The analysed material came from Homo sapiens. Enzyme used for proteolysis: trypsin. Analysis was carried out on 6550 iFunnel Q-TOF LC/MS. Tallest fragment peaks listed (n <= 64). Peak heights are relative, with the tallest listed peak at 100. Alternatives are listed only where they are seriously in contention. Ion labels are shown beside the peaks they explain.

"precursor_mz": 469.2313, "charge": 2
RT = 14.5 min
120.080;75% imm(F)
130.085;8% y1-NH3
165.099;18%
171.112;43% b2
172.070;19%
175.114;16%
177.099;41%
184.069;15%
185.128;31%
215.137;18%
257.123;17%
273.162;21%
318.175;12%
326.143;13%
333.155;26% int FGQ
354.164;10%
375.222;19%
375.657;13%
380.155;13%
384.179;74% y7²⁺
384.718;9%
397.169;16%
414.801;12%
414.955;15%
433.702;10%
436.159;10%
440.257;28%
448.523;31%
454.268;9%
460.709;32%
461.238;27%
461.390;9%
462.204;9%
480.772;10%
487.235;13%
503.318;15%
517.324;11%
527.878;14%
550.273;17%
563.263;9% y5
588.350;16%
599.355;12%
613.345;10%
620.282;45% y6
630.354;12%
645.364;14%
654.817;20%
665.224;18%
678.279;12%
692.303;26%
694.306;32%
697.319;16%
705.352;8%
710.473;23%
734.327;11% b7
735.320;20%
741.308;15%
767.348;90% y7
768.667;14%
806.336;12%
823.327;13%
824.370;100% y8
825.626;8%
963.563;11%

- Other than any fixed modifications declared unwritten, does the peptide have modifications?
  Yes, the following: carbamidomethylation on C6.

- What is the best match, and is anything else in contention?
  * IGFGQC(cam)AGK (confidence 0.99)

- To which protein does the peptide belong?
  Fumarylacetoacetase (FAH, P16930), residues 403 to 411.

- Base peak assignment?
  The ion y8 accounts for m/z 824.370: the last 8 residues (GFGQCAGK), charge 1+.